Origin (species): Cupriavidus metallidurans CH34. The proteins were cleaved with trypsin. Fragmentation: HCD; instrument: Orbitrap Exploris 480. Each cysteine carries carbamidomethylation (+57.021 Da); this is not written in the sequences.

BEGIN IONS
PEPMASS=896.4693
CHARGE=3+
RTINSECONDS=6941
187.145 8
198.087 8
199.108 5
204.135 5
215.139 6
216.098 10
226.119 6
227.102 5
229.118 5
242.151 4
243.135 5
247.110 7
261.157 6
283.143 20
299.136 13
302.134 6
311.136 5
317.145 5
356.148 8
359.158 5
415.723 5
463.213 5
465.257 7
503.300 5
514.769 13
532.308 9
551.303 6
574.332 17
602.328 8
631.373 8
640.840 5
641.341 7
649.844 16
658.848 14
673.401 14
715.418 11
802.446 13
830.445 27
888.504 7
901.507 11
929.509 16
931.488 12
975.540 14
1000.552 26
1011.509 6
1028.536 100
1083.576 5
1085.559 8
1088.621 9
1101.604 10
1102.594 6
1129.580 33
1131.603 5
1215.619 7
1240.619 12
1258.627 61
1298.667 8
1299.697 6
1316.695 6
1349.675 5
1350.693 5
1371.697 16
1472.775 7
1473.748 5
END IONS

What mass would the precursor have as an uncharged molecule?
It comes to 2686.386 Da, via (m/z − 1.00728) × 3.

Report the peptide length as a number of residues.
Residues: 25.

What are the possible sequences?
KVM(ox)VGAIDVATNTIETPEEVANTLR (prob. 0.99)

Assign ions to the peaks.
503.300: y4, 574.332: y5 +A, 673.401: y6 +V, 802.446: y7 +E, 931.488: y8 +E, 1028.536: y9 +P, 514.769: y9 2+, 1129.580: y10 +T, 1258.627: y11 +E, 1371.697: y12 +I, 1472.775: y13 +T, 602.328: b6, 715.418: b7 +I, 830.445: b8 +D, 415.723: b8 2+, 929.509: b9 +V, 465.257: b9 2+, 1000.552: b10 +A, 1101.604: b11 +T, 551.303: b11 2+, 1215.619: b12 +N, 1316.695: b13 +T, 658.848: b13 2+, 1011.509: y9-NH3, 1240.619: y11-H2O, 1083.576: b11-H2O, 1298.667: b13-H2O, 649.844: b13-H2O 2+, 187.145: TI-CO internal, 198.087: TN-H2O internal, 199.108: TP internal, 215.139: TI internal, 216.098: TN internal, 227.102: PE internal, 229.118: ID internal, 242.151: GAI internal, 243.135: IE internal, 247.110: VM(ox) internal, 299.136: TNT-H2O internal, 317.145: TNT internal, 356.148: PEE internal

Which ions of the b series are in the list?
b6, b7, b8, b9, b10, b11, b12 and b13.

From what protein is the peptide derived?
5-methyltetrahydropteroyltriglutamate-homocysteine methyltransferase (metE, Q1LD42), residues 271 to 295.

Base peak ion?
The m/z 1028.536 peak is y9, meaning the last 9 residues (PEEVANTLR), charge 1+.